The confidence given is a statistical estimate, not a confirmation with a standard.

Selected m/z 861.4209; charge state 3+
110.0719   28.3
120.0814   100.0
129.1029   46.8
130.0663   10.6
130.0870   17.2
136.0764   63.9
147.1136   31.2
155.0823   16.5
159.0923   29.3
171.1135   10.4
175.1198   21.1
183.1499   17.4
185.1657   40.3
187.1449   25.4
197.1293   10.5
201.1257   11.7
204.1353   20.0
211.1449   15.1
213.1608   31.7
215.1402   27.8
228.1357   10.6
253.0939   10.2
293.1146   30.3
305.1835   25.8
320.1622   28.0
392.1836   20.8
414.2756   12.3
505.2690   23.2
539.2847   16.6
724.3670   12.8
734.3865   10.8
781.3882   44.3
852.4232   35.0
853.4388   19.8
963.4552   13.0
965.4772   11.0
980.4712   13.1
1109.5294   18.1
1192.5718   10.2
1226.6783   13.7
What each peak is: y1+ = 147.1136, y2+ = 204.1353, y3+ = 305.1835, y5+ = 539.2847, y7+ = 724.3670, y8+ = 781.3882, y9+ = 852.4232, y11+ = 1109.5294, b2+ = 213.1608, b4+ = 505.2690, y1-H2O+ = 129.1029, y1-NH3+ = 130.0870, y10-NH3+ = 963.4552, y12-CH4SO+ = 1192.5718, a2+ = 185.1657, internal YE = 293.1146, internal YEV = 392.1836, Imm-F = 120.0814, Imm-Y = 136.0764
Proposed peptide: VLYEVFPMSFLM[Oxidation]EQAGGQSFTGK
How sure: 50%
Competing matches: VLYEVFPM[Oxidation]SFLMEQAGGQSFTGK (40%)
Neutral mass: 2581.241 Da

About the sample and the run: Enzyme: trypsin. How were the ions fragmented? By HCD.